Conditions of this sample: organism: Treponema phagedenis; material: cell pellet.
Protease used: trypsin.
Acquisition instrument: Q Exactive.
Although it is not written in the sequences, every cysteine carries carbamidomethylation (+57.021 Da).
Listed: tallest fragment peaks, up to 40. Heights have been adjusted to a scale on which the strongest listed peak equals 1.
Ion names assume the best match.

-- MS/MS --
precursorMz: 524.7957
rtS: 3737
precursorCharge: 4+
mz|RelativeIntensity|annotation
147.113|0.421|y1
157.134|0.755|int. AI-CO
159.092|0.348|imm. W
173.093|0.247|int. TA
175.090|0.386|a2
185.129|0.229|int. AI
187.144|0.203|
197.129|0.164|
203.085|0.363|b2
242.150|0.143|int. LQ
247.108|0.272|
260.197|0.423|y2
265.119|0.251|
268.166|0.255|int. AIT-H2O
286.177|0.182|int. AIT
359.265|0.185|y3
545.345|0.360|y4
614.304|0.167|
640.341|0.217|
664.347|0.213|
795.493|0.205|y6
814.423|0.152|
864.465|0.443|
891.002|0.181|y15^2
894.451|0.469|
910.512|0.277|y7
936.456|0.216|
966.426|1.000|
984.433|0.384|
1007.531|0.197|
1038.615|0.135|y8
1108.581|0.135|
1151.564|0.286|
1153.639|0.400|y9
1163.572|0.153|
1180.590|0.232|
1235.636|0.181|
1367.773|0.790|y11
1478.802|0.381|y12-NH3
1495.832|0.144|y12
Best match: MAITALQTLDKDHIWVLK (99%)
Modified residues: none
Chemical formula: C96H158N24O26S
Theoretical neutral mass: 2095.1500 Da
Precursor mass error: +1.8 ppm
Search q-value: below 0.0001
From protein: Transcription elongation factor GreA (greA, A0A0B7GV08)
Position in protein: 346-363
Stretches of unproven order: M1-A2, T4-L6, T8-L9, H13-I14